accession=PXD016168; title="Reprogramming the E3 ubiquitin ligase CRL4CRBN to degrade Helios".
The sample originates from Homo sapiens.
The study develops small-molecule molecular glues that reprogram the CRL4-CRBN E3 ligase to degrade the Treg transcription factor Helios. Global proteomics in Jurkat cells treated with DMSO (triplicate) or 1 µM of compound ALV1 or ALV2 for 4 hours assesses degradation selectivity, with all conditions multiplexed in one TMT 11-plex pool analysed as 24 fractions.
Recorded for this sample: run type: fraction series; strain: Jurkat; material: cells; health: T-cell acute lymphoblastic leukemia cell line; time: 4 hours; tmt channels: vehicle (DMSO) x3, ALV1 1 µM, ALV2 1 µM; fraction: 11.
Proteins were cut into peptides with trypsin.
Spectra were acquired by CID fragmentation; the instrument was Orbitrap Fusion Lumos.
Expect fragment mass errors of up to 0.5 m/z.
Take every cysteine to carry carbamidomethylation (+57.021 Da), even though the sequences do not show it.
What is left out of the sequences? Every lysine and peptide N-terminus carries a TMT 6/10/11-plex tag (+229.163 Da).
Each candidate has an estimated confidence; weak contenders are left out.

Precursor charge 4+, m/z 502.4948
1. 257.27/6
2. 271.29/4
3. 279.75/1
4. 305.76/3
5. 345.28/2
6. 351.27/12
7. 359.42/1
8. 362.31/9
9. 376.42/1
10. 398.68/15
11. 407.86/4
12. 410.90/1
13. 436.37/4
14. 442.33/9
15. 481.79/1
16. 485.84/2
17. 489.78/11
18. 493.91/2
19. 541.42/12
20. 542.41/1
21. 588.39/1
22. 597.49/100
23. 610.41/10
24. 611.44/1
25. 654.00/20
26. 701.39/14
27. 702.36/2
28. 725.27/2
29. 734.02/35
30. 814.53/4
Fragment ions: 597.49 [y(9)++]; 398.68 [y(9)+++]; 654.00 [y(10)++ +L]; 436.37 [y(10)+++]; 734.02 [y(11)++ +C]; 489.78 [y(11)+++]; 345.28 [b(1)+ +D]; 442.33 [b(2)+ +P]; 541.42 [b(3)+ +V]; 701.39 [b(4)+ +C]; 351.27 [b(4)++]; 814.53 [b(5)+ +L]; 407.86 [b(5)++]; 542.41 [b(3)+ isotope]; 702.36 [b(4)+ isotope]
Plausible peptides:
- DPVCLPCDHVHCLR	confident
Error: +0.7 ppm; Matched intensity: 84%; Backbone bonds with an ion: 5 of 13; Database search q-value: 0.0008; Species: Homo sapiens; Stretches of unproven order: P6-R14